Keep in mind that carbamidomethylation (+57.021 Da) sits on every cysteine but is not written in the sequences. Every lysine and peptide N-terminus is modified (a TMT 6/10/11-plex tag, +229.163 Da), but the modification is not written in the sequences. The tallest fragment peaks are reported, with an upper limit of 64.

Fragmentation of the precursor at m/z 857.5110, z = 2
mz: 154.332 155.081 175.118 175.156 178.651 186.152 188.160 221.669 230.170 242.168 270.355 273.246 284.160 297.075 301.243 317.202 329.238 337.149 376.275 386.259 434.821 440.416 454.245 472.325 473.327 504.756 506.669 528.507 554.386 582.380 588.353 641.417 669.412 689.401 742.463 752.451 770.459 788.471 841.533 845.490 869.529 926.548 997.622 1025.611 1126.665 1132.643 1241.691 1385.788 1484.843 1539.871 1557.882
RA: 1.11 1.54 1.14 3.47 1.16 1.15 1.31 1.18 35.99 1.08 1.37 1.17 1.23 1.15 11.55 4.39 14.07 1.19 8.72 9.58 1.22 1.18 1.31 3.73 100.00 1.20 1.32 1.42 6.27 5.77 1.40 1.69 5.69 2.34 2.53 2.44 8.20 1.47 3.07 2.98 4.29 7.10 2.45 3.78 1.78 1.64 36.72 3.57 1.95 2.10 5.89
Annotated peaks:
y1	376.275
y2	473.327
y3	588.353
y4	689.401
y5	788.471
y6	845.490
y9	1132.643
y12	1385.788
b1	329.238
b2	386.259
b4	582.380
b5	669.412
b6	770.459
b7	869.529
b8	926.548
b9	1025.611
b10	1126.665
b11	1241.691
b6-H2O	752.451
a1	301.243
a4	554.386
a5	641.417
a6	742.463
a7	841.533
a9	997.622
internal GP	155.081
internal PVS	284.160
cleaved tag	230.170
Leading candidate: VGPVSTVGVTDPK [99%]
Mass error: -0.2 ppm
Backbone bonds with an ion: 11 of 12
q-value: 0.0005
Residues the ladder does not order: P3-V4

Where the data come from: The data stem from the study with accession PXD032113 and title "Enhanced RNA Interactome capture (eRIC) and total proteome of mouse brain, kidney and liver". The biological source of the sample is Mus musculus. The sample: strain: C57BL/6J; genotype: wild type. enzyme=trypsin. The spectra were recorded on Orbitrap Fusion Lumos.